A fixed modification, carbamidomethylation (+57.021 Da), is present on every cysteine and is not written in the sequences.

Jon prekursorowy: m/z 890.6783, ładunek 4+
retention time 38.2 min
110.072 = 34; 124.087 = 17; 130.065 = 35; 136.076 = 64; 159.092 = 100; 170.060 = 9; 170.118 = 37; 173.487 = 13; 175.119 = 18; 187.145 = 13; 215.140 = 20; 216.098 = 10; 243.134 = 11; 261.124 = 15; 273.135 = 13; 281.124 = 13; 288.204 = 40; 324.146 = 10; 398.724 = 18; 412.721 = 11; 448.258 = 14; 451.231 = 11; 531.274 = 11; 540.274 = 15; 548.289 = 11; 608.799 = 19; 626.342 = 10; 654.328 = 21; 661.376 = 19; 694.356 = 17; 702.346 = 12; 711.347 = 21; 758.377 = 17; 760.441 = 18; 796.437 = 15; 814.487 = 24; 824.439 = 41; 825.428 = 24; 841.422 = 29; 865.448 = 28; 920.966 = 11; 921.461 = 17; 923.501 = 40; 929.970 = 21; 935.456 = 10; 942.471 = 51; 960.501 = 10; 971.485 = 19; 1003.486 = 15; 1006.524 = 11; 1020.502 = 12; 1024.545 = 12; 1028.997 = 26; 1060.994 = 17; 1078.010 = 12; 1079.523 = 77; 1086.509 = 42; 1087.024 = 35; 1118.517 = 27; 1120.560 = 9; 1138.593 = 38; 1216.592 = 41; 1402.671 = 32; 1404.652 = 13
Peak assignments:
* 175.119 = y1
* 288.204 = y2
* 694.356 = y5
* 841.422 = y6
* 942.471 = y7
* 1079.523 = y8
* 540.274 = y8^2
* 1216.592 = y9
* 608.799 = y9^2
* 1402.671 = y10
* 758.377 = y11^2
* 865.448 = y12^2
* 929.970 = y13^2
* 1003.486 = y14^2
* 1060.994 = y15^2
* 1118.517 = y16^2
* 261.124 = b2
* 923.501 = b8
* 1024.545 = b9
* 1138.593 = b10
* 920.966 = y13-H2O^2
* 921.461 = y13-NH3^2
* 971.485 = y14-CH4SO^2
* 1028.997 = y15-CH4SO^2
* 1086.509 = y16-CH4SO^2
* 654.328 = b11-NH3^2
* 711.347 = b12-H2O^2
* 187.145 = int. IT-CO
* 215.140 = int. IT
* 216.098 = int. TN
* 243.134 = int. IE
* 324.146 = int. WH
* 110.072 = imm H
* 136.076 = imm Y
* 159.092 = imm W
Peptide candidates:
* YPIEHGIITNWDDM(+15.99)EK(+86.04)IWHHTFYNELR | 0.90
Monoisotopic mass: 3558.6667 Da | Error: +4.9 ppm | Intensity explained: 67% | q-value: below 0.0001 | Observed mass: 3558.684 Da | Stretches of unproven order: Y1-P2, I3-I8, Y23-E25

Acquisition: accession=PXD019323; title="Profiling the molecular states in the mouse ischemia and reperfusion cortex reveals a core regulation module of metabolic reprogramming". Sample: Mus musculus. The enzyme used for digestion was trypsin. Instrument = Q Exactive Plus; fragmentation = HCD.